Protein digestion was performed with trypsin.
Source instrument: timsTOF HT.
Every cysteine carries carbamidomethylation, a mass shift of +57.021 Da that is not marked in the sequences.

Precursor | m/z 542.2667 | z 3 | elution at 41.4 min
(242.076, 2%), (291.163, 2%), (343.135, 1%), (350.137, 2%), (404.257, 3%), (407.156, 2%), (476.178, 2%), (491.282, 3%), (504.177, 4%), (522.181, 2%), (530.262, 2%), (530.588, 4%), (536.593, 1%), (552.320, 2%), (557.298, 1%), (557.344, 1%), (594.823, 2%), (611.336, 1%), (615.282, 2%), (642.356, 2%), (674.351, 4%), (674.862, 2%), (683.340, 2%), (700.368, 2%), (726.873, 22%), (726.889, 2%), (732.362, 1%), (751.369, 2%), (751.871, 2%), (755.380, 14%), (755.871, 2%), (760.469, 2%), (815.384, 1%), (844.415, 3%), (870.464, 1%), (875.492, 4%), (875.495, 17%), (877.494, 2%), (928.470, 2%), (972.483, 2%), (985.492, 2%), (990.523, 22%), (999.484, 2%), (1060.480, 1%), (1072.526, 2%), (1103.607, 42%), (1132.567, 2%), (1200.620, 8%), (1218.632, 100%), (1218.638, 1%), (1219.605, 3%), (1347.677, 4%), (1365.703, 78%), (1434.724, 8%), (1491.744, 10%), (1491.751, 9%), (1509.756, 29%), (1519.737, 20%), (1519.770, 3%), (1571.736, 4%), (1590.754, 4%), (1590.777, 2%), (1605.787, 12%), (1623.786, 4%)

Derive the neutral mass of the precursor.
The neutral mass is 1623.778 Da, from (m/z − 1.00728) × 3.

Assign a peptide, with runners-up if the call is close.
N[Deamidated]GSFDIDDRISLGSK (confident, 98%)

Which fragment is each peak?
291.163 y3; 491.282 y5; 760.469 y7; 875.495 y8; 990.523 y9; 1103.607 y10; 1218.632 y11; 1365.703 y12; 726.873 y13++; 1509.756 y14; 755.380 y14++; 407.156 b4; 522.181 b5; 1200.620 y11-H2O; 674.351 y12-H2O++; 1434.724 y13-H2O; 1491.744 y14-H2O; 242.076 b3-H2O; 504.177 b5-H2O; 536.593 parent-NH3+++; 350.137 internal-SFD

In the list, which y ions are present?
y3, y5, y7, y8, y9, y10, y11, y12, y13 and y14.

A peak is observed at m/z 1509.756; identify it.
The ion y14 accounts for m/z 1509.756: the last 14 residues (GSFDIDDRISLGSK), charge 1+.